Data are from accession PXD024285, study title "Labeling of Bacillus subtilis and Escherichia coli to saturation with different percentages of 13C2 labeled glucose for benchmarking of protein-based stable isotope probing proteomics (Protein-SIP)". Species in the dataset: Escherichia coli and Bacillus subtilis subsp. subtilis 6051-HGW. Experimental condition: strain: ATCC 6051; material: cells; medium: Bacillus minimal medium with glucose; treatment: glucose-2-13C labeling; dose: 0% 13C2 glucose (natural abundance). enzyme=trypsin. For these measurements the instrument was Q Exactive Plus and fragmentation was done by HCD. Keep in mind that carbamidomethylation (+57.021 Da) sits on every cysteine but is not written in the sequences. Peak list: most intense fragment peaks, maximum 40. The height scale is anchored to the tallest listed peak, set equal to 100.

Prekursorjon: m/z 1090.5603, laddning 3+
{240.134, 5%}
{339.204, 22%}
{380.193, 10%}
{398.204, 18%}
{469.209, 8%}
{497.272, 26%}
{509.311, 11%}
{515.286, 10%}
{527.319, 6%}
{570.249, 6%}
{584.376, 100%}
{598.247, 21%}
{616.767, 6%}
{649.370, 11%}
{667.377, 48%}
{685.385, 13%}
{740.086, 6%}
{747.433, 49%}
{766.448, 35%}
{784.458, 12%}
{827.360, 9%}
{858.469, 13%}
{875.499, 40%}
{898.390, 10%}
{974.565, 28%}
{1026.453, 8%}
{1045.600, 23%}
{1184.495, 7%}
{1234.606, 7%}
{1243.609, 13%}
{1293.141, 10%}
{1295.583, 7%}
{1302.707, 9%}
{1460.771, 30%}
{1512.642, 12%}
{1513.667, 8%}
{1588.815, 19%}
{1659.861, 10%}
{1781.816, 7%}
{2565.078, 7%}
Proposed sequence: GTVSAVGLVPDQQESAAAQGTEQAVQYPLQVK
Conf.: 0.90
Modifications: none
Formula: C141H229N39O50
Calculated mass: 3268.6575 Da
Precursor mass error: +0.5 ppm
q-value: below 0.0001
Protein match: Putative efflux system component YknX (yknX, O31710)
Neutral mass: 3268.659 Da
Residues whose order the peaks leave open: G1-V6, G7-L8, P10-A17, G20-T21, E22-Q23, P28-K32
Marked peaks: {"y5": 584.376, "y6": 747.433, "b8-H2O": 667.377, "y7": 875.499, "b9-H2O": 766.448, "y13": 1460.771, "y8": 974.565, "b6-H2O": 497.272, "y9": 1045.600, "internal-PLQ": 339.204, "internal-PDQQE": 598.247, "y14": 1588.815, "b5-H2O": 398.204, "b8": 685.385, "y23²⁺": 1243.609, "y7-NH3": 858.469, "b9": 784.458, "b6": 515.286, "y24²⁺": 1293.141, "y15": 1659.861, "y11": 1302.707, "y23-H2O²⁺": 1234.606, "b3-H2O": 240.134}